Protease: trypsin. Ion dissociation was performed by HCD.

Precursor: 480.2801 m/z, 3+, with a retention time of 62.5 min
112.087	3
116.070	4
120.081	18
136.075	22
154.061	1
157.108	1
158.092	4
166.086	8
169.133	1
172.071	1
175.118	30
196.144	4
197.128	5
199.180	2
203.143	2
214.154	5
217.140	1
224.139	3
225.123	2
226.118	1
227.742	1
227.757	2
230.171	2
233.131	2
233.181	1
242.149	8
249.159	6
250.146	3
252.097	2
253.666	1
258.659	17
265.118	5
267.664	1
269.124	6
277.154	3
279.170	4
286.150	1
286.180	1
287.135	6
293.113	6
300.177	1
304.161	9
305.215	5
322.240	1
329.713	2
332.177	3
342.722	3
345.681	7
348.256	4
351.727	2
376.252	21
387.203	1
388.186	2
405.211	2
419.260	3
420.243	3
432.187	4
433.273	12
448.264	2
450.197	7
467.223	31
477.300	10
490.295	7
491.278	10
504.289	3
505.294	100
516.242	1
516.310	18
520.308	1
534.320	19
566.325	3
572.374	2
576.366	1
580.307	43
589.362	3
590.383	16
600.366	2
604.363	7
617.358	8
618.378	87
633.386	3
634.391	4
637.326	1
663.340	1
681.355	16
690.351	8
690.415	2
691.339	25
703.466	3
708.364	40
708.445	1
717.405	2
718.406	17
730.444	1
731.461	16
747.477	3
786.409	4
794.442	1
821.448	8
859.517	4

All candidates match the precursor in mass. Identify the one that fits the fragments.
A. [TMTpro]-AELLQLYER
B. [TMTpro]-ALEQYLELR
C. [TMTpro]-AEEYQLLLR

Answer: A

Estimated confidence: 99%
Peak labels: 112.087: imm(R-NH3) | 136.075: imm(Y) | 157.108: y1-H2O | 158.092: y1-NH3 | 175.118: y1 | 214.154: internal LQ-CO | 242.149: internal LQ | 249.159: internal LY-CO | 265.118: internal YE-CO | 277.154: internal LY | 286.150: y2-H2O | 287.135: y2-NH3 | 293.113: internal YE | 304.161: y2 | 305.215: tag ion | 345.681: y5-H2O^2 | 348.256: a1 | 376.252: b1 | 405.211: internal QLY | 450.197: y3-NH3 | 467.223: y3 | 477.300: a2 | 505.294: b2 | 580.307: y4 | 590.383: a3 | 600.366: b3-H2O | 618.378: b3 | 690.351: y5-H2O | 691.339: y5-NH3 | 703.466: a4 | 708.364: y5 | 731.461: b4 | 821.448: y6 | 859.517: b5